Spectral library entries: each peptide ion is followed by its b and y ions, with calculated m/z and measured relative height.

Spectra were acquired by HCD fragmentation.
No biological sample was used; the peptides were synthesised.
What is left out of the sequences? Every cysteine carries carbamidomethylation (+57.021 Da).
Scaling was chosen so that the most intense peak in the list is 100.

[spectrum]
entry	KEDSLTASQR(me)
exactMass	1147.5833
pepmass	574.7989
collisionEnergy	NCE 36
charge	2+
       m/z       RA %        Ion
    189.13         28         y1
    258.14          6         b2
    317.19          3         y2
    373.17          5         b3
    404.23          6         y3
    475.26         20         y4
    576.31         52         y5
    689.39         18         y6
    776.43         52         y7
    891.45        100         y8
   1020.50         75         y9

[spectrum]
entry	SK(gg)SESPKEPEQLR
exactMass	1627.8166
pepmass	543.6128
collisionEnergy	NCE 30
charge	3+
       m/z       RA %        Ion
    175.12          3         y1
    273.16          3       y4++
    288.20          2         y2
    321.68         18       y5++
    330.18          9         b2
    416.26          4         y3
    417.21          3         b3
    450.25          3       y7++
    494.24          7       b8++
    498.78         19       y8++
    542.29         16       y9++
    545.30          4         y4
    546.25          2         b4
    606.81          7      y10++
    633.28          6         b5
    642.36         58         y5
    650.33        100      y11++
    730.34          1         b6
    771.40         20         y6
    858.43          2         b7
    899.49          3         y7
    987.47          2         b8
    996.55          4         y8
   1083.58          1         y9

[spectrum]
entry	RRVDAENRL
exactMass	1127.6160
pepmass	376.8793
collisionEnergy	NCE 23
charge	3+
       m/z       RA %        Ion
    132.10          1         y1
    157.11          2       b2++
    264.16        100       b4++
    288.20          1         y2
    299.67          5       b5++
    364.20         18       b6++
    402.25         20         y3
    421.22          5       b7++
    531.29         10         y4
    602.33         52         y5
    717.35          2         y6
    816.42          2         y7

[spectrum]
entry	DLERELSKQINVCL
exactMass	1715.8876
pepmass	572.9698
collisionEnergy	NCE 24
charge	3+
       m/z       RA %        Ion
    132.10         45         y1
    229.12         31         b2
    292.13         61         y2
    358.16          3         b3
    378.70          3       b6++
    391.20          5         y3
    505.24          2         y4
    514.26          6         b4
    550.29          8       b9++
    606.83         17      b10++
    663.85         60      b11++
    713.39        100      b12++
    744.90          9      y12++
    756.39         24         b6
    793.40         49      b13++
    843.42         12         b7
    971.52          2         b8
   1099.57          2         b9

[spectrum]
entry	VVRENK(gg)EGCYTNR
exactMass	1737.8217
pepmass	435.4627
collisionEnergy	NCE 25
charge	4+
       m/z       RA %        Ion
    175.12          6         y1
    195.61          4       y3++
    199.14          8         b2
    277.14          5       y4++
    289.16         39         y2
    323.84          2      b7+++
    342.85          3      b8+++
    355.25          3         b3
    357.16          5       y5++
    385.67          3       y6++
    390.21        100         y3
    396.19          3      b9+++
    420.74          6       b6++
    484.29          2         b4
    485.26          8       b7++
    513.77          7       b8++
    514.24         31     y11+++
    547.26         76     y12+++
    553.27         58         y4
    571.26          6       y8++
    593.79         16       b9++
    598.33          8         b5
    675.32          4      b10++
    713.30          8         y5
    770.33         16         y6
    899.37          4         y7
    969.51          1         b7